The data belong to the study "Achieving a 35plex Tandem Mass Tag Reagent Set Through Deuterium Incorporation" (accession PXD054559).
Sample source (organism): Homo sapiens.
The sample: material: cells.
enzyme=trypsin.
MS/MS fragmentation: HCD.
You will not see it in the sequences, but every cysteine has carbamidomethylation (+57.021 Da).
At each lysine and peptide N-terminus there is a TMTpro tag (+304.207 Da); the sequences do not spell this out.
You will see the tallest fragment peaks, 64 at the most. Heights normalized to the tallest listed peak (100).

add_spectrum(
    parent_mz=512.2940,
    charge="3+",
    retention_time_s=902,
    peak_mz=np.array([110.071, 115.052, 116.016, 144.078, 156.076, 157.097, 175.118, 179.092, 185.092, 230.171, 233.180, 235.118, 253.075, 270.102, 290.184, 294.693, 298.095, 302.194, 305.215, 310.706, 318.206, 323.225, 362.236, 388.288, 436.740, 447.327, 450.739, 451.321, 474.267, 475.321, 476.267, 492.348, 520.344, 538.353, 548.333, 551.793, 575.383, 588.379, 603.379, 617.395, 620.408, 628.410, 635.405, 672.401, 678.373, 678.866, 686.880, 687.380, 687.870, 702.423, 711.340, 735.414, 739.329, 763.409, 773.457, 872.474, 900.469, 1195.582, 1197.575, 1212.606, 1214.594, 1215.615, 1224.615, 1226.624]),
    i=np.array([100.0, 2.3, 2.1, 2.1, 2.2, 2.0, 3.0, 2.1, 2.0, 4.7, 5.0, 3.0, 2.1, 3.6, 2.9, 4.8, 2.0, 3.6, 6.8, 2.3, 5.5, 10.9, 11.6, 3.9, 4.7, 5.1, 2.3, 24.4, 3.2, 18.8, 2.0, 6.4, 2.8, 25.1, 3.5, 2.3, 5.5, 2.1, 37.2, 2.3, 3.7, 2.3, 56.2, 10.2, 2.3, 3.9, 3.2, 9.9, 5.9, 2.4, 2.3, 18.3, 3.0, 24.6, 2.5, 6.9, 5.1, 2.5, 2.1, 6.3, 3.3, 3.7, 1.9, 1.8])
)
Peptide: GLQCHPSK
Estimated confidence: very high
Elemental formula: C54[13C]14H113N15[15N]4O18S; Mass error: +1.2 ppm; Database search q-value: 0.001; From protein: WD repeat-containing protein 74 (WDR74, Q6RFH5); Organism: Homo sapiens; Residues whose order the peaks leave open: none
Fragment matches: y1 451.321 | y2 538.353 | y3 635.405 | y3++ 318.206 | b1 362.236 | b2 475.321 | b3 603.379 | b4 763.409 | b5 900.469 | b5++ 450.739 | y2-H2O 520.344 | y3-H2O 617.395 | a2 447.327 | a3 575.383 | a4 735.414 | a5 872.474 | int PS-CO 157.097 | int PS 185.092 | int HP 235.118 | int CH-CO 270.102 | int CH 298.095 | imm. H 110.071 | intact tag 305.215